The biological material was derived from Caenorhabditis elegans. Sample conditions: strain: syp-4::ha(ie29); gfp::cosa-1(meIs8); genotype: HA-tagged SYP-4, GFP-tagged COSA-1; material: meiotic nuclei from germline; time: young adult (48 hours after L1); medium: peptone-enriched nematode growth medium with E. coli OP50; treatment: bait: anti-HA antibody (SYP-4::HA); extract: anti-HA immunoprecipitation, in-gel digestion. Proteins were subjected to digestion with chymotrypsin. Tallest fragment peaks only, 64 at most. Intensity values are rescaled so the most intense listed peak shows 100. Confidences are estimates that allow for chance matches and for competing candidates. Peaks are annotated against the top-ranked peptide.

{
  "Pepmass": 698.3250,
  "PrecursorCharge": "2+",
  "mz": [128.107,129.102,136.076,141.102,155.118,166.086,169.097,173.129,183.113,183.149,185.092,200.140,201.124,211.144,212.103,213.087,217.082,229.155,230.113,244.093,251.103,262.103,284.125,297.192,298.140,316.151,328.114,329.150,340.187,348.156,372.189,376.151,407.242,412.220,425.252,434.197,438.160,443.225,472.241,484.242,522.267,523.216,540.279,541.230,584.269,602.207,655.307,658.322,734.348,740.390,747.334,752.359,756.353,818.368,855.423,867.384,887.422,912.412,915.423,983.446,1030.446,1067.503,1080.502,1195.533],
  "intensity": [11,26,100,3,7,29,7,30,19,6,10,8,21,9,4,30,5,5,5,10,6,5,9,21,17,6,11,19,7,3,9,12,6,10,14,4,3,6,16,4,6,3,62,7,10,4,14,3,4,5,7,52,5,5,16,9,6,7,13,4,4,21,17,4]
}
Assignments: y1 = 166.086; y2 = 329.150; y4 = 541.230; y7 = 912.412; y8 = 983.446; y9 = 1080.502; y10 = 1195.533; b2 = 201.124; b3 = 316.151; b5 = 484.242; b7 = 740.390; b8 = 855.423; b10 = 1067.503; y4-H2O = 523.216; b2-H2O = 183.113; b3-H2O = 298.140; a2 = 173.129; DPA internal = 284.125; PAK internal = 297.192; DPD internal = 328.114; KQD internal = 372.189; PDY internal = 376.151; DPAK internal = 412.220; PAKQ internal = 425.252; AKQD internal = 443.225; PAKQD internal = 540.279; imm(Y) = 136.076
Candidates, best first:
  VTDPAKQDPDYF [99%]
Chemical formula: C63H90N14O22; Theoretical neutral mass: 1394.6354 Da; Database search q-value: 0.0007; Source protein: Small ribosomal subunit protein uS15m (mrps-15, Q9NAP9); Species: Caenorhabditis elegans; Observed mass: 1394.635 Da; Residues whose order the peaks leave open: V1-T2, K6-Q7, P9-D10